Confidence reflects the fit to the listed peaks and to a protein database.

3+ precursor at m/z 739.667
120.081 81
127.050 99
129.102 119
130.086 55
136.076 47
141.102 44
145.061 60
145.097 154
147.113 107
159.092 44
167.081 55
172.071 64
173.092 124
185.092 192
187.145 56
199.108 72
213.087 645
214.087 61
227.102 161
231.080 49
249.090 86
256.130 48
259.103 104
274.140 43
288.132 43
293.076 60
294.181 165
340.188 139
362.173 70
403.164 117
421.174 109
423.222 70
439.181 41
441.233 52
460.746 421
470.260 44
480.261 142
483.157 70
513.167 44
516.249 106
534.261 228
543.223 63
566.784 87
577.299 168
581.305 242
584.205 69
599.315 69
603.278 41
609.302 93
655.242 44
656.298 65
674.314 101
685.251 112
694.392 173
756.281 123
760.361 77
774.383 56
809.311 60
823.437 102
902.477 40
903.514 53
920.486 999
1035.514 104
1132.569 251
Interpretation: TATM[Oxidation]LC[Trioxidation]AASGNPDPEITWFK
Confidence: 0.90
Other possibilities: nothing close
Modified residues: oxidation on M4 and trioxidation on C6
Formula: C95H145N23O34S2
Monoisotopic mass: 2215.9766 Da
Bond coverage: 15 of 19
Measured neutral mass: 2215.979 Da
Order not shown by the fragments: T1-A2, A8-N11
What each peak is: [(147.113, "y1"), (294.181, "y2"), (480.261, "y3"), (581.305, "y4"), (694.392, "y5"), (823.437, "y6"), (920.486, "y7"), (460.746, "y7^2"), (1035.514, "y8"), (1132.569, "y9"), (566.784, "y9^2"), (173.092, "b2"), (274.140, "b3"), (421.174, "b4"), (534.261, "b5"), (685.251, "b6"), (756.281, "b7"), (129.102, "y1-18"), (130.086, "y1-17"), (902.477, "y7-18"), (256.130, "b3-18"), (403.164, "b4-18"), (470.260, "b5-64"), (516.249, "b5-18"), (809.311, "b8-18"), (145.097, "a2"), (127.050, "int(SG-18)"), (145.061, "int(SG)"), (172.071, "int(GN)"), (185.092, "int(PD-28)"), (199.108, "int(PE-28)"), (213.087, "int(PD)"), (227.102, "int(PE)"), (231.080, "int(TM[Oxidation]-18)"), (249.090, "int(TM[Oxidation])"), (259.103, "int(SGN)"), (288.132, "int(TW)"), (340.188, "int(PEI)"), (362.173, "int(TM[Oxidation]L)"), (439.181, "int(PDPE)"), (441.233, "int(PEIT)"), (483.157, "int(M[Oxidation]LC[Trioxidation]A)"), (513.167, "int(TM[Oxidation]LC[Trioxidation])"), (774.383, "int(PEITWF)"), (120.081, "imm(F)"), (159.092, "imm(W)")]

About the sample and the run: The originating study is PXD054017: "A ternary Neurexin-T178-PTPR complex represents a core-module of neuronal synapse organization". Organisms in this study: Mus musculus and Rattus norvegicus. Digest: trypsin.